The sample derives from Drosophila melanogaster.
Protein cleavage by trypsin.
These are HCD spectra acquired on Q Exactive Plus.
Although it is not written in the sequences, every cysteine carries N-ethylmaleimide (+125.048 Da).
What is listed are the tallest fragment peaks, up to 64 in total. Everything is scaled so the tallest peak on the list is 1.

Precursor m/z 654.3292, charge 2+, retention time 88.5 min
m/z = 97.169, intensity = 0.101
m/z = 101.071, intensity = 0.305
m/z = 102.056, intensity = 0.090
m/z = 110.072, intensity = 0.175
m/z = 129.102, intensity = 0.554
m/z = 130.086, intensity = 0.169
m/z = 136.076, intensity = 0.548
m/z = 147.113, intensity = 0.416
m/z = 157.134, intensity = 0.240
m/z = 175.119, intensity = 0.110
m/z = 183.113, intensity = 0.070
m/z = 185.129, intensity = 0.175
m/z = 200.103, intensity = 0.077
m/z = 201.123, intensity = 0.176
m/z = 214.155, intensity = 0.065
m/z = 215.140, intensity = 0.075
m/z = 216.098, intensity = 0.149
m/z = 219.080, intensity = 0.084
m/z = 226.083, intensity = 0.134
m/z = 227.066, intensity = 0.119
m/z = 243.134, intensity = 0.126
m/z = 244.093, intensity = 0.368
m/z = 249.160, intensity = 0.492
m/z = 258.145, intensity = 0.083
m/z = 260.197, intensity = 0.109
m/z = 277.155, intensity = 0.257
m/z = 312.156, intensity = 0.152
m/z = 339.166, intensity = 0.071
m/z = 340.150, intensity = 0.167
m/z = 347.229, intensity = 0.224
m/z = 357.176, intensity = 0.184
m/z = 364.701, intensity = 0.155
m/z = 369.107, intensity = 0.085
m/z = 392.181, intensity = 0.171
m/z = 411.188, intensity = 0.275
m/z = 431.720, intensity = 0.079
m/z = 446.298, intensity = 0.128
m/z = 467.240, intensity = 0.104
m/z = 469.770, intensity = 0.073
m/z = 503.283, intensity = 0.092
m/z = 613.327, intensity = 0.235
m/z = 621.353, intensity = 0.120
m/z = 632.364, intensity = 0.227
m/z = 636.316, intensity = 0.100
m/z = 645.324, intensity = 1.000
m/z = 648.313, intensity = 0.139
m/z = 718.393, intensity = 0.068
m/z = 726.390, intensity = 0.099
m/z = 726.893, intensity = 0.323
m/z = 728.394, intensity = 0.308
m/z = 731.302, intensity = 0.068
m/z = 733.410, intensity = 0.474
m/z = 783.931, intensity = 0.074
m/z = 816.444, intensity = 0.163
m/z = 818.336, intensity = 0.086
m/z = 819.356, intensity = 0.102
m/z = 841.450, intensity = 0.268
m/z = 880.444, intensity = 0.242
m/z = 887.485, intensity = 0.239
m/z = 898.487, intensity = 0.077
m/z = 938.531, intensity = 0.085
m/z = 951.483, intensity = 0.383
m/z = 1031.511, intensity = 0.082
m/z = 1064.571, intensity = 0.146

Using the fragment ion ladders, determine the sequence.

With m/z 654.3292 and charge 2+, the precursor has a neutral mass of 1306.644 Da.

Series: y; read from: C-terminus; start: water plus a proton (19.018):
y1 147.113: +128.095 = K
y2 260.197: +113.084 = L/I
y3 347.229: +87.032 = S
y4 446.298: +99.069 = V
y? 632.364: +186.066 = a mass that would fit W, or A + D, or E + G
y? 733.410: +101.046 = T
y? 880.444: +147.034 = M(+15.99)
y? 951.483: +71.039 = A
y? 1064.571: +113.088 = L/I
Going from the last y ion to the whole peptide (MH+): 243.08 = a mass that would fit D + Q, or E + N

b series, reading in from the N-terminus, initial value a proton (1.007):
b2 244.093: +243.086 = a mass that would fit D + Q, or E + N, or G + W
b3 357.176: +113.083 = L/I

These steps get as far as (243.086 Da)LAM[Oxidation]T(186.066 Da)VSLK, leaving the gaps open. Mass does not tell L from I, so L stands for either.

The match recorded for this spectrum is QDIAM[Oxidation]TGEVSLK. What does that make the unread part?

243.086: QD, 243.086 by calculation
186.066: GE, 186.064 by calculation
Peptide mass: 1306.644 Da (calculated).

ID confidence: firm, 99%
Ion assignments:
y1	147.113
y2	260.197
y3	347.229
y4	446.298
y6	632.364
y7	733.410
y8	880.444
y9	951.483
y10	1064.571
b2	244.093
b3	357.176
y1-H2O	129.102
y1-NH3	130.086
y8-CH4SO	816.444
y8-H2O^2	431.720
y9-CH4SO	887.485
y9-H2O^2	467.240
b2-H2O	226.083
b2-NH3	227.066
b3-H2O	339.166
b3-NH3	340.150
b4-NH3	411.188
a1	101.071
a2	216.098
prec-H2O^2	645.324
int(IA-CO)	157.134
int(SL-H2O)	183.113
int(IA)	185.129
int(SL)	201.123
int(AM[Oxidation])	219.080
E immonium	102.056